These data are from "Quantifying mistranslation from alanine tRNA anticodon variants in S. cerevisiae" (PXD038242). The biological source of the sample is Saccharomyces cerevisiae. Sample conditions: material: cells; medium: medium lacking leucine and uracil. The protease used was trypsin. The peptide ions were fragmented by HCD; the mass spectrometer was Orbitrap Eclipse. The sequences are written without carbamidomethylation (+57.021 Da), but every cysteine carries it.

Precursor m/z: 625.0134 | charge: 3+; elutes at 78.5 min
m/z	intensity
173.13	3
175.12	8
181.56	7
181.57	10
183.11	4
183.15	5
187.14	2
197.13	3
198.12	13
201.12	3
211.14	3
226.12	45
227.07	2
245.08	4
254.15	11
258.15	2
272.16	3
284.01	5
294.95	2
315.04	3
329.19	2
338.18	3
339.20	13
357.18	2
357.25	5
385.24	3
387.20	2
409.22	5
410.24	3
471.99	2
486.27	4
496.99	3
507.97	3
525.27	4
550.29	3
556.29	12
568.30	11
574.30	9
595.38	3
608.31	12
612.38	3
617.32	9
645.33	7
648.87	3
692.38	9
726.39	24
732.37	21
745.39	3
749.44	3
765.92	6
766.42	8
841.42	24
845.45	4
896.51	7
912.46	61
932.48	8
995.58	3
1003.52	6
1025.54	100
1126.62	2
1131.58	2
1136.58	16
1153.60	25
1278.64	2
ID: LSALPIFQASLSASQSPR - 0.99
Elemental formula: C83H137N23O26 | Calculated mass: 1872.0105 Da | Precursor mass error: +4.2 ppm | Share of listed intensity explained: 19% | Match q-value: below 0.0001 | Precursor neutral mass: 1872.018 Da | Order taken from the database: L1-S2, P5-I6, S14-P17
Assigned peaks: {"175.12": "y(1) +R", "574.30": "y(5)", "645.33": "y(6) +A", "732.37": "y(7) +S", "845.45": "y(8) +L", "932.48": "y(9) +S", "1003.52": "y(10) +A", "1131.58": "y(11) +Q", "1278.64": "y(12) +F", "201.12": "b(2) +LS", "272.16": "b(3) +A", "385.24": "b(4) +L", "595.38": "b(6) +PI", "556.29": "y(5)-H2O", "183.11": "b(2)-H2O", "254.15": "b(3)-H2O", "173.13": "a(2)", "357.25": "a(4)"}